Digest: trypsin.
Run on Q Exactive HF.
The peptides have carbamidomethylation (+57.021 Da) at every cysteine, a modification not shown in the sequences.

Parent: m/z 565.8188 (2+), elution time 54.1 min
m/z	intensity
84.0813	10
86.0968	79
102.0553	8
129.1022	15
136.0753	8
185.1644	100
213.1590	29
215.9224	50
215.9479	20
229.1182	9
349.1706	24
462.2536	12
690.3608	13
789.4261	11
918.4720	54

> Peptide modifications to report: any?
No.

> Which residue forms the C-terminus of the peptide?
Lysine, K.

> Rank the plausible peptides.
{"LVEVVELSDK": "99%"}

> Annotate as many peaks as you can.
349.1706 = y3 +SDK | 462.2536 = y4 +L | 690.3608 = y6 +VE | 789.4261 = y7 +V | 918.4720 = y8 +E | 213.1590 = b2 +LV | 129.1022 = y1-H2O | 185.1644 = a2 | 229.1182 = internal VE | 84.0813 = immonium K-NH3 | 86.0968 = immonium L/I | 102.0553 = immonium E

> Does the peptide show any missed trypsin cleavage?
No.

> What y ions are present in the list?
y3, y4, y6, y7 and y8.

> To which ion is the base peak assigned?
Peak at m/z 185.1644, assigned a2: the first 2 residues (LV), charge 1+, minus CO.